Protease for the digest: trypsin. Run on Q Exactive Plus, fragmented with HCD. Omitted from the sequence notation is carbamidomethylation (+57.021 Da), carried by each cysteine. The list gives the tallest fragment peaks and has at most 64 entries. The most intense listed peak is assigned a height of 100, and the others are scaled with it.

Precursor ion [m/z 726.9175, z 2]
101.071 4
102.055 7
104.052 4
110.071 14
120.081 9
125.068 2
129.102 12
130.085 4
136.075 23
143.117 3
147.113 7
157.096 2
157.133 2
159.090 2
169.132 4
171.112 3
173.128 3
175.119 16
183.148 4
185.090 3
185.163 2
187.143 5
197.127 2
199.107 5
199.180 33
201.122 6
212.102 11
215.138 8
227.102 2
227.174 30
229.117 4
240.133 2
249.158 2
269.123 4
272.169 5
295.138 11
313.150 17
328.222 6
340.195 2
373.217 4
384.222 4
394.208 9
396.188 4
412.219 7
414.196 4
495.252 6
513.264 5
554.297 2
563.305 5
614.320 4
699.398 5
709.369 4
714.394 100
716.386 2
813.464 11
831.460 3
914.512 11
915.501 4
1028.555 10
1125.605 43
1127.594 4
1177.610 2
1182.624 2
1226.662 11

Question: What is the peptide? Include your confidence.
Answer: IITPNTVPMLTPR
Confidence: 99%

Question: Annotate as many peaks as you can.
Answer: y1 +R 175.119; y2 +P 272.169; y3 +T 373.217; y6 +PML 714.394; y7 +V 813.464; y8 +T 914.512; y9 +N 1028.555; y10 +P 1125.605; y10++ 563.305; y11 +T 1226.662; b2 +II 227.174; b3 +T 328.222; y10-H2O++ 554.297; a2 199.180; VP-CO internal 169.132; TP-CO internal 171.112; TV-CO internal 173.128; IT-CO internal 187.143; VP internal 197.127; TP internal 199.107; TV internal 201.122; PN internal 212.102; IT internal 215.138; TPN-H2O internal 295.138; TPN internal 313.150; PNTV internal 412.219; TPNT internal 414.196; Imm-M 104.052

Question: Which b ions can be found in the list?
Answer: b2 and b3.